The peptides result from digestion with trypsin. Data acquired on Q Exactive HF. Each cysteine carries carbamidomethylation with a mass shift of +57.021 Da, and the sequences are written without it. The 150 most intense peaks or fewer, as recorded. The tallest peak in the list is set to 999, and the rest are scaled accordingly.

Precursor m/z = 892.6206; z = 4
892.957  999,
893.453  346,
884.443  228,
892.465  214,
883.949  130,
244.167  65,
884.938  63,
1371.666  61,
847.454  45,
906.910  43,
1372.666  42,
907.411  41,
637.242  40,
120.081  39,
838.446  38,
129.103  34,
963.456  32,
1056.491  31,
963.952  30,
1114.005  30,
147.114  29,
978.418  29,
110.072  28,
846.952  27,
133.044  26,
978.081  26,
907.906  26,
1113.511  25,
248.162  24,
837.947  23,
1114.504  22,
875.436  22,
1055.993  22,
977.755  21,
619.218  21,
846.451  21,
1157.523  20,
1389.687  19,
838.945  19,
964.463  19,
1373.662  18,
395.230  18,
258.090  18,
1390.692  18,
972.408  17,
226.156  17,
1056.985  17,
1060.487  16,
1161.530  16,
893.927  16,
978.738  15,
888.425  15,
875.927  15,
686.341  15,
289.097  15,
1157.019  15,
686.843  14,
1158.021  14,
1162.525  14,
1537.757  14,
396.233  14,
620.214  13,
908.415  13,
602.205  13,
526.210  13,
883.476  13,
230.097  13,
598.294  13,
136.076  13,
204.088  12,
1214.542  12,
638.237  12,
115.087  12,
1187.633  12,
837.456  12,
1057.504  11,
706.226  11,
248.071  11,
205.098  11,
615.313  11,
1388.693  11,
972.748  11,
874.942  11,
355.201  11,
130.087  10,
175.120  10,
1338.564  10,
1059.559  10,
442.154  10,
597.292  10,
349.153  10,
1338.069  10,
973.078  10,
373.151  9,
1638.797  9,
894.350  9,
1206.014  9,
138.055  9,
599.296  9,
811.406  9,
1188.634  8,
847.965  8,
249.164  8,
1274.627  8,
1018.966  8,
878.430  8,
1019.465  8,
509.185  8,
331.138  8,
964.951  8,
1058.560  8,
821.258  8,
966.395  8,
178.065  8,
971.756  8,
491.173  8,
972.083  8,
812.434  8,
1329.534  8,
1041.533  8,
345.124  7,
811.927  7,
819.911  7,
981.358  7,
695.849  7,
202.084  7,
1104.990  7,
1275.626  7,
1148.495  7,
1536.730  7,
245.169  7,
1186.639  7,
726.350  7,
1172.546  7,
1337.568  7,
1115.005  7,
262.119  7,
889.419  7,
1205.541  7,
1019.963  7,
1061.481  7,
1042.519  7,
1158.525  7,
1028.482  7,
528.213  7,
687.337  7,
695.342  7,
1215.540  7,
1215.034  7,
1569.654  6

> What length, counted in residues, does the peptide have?
Residues: 32.

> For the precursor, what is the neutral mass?
Result 3566.453 Da; calc: (m/z − 1.00728) × 4.

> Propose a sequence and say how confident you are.
FGGSCQPCSCNSN(+0.98)GQLGSCHPLTGDCINQEPK
Conf.: confident
Close rivals: none found

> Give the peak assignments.
244.167: y2, 1371.666: y12, 906.910: y16++, 1372.666: y12 13C, 907.411: y16++ 13C, 637.242: b6, 120.081: immonium F, 129.103: y1-H2O, 963.456: y17++, 1056.491: y19++ 13C, 963.952: y17++ 13C, 1114.005: y20++ 13C, 147.114: y1, 978.418: y26+++ 13C2, 110.072: immonium H, 133.044: immonium C(cam), 978.081: y26+++ 13C, 907.906: y16++ 13C2, 1113.511: y20++, 1114.504: y20++ 13C2, 1055.993: y19++, 977.755: y26+++, 1157.523: y21++ 13C, 1373.662: y12 13C2, 226.156: y2-H2O, 1056.985: y19++ 13C2, 1060.487: y9, 1161.530: y10, 888.425: y7, 686.341: y12++, 1157.019: y21++, 686.843: y12++ 13C, 1158.021: y21++ 13C2, 1162.525: y10 13C, 620.214: b6-NH3, 908.415: y16++ 13C3, 598.294: y5-NH3, 205.098: b2, 615.313: y5, 355.201: y3-H2O, 130.087: y1-NH3, 1338.564: y24++ 13C2, 442.154: GSCH internal, 597.292: y5-H2O, 349.153: b4, 1338.069: y24++ 13C, 599.296: y5-NH3 13C, 1274.627: y11, 1018.966: y18-NH3++, 1019.465: y18-NH3++ 13C, 509.185: b5, 331.138: b4-H2O, 491.173: b5-H2O, 345.124: PCS internal, 981.358: b9, 202.084: GGS internal, 1104.990: y20-NH3++, 1275.626: y11 13C, 1148.495: y21-NH3++, 245.169: y2 13C, 1337.568: y24++, 1115.005: y20++ 13C3, 262.119: b3, 1205.541: y22-NH3++, 1019.963: y18-NH3++ 13C2, 1061.481: y9 13C, 1158.525: y21++ 13C3

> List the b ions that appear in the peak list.
b2, b3, b4, b5, b6 and b9.

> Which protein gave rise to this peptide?
Laminin subunit alpha-3 (LAMA3, Q16787), residues 1780 to 1811.

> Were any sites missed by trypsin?
No site was missed.

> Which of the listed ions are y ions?
y1, y2, y5, y7, y9, y10, y11, y12, y16, y17, y19, y20, y21, y24 and y26.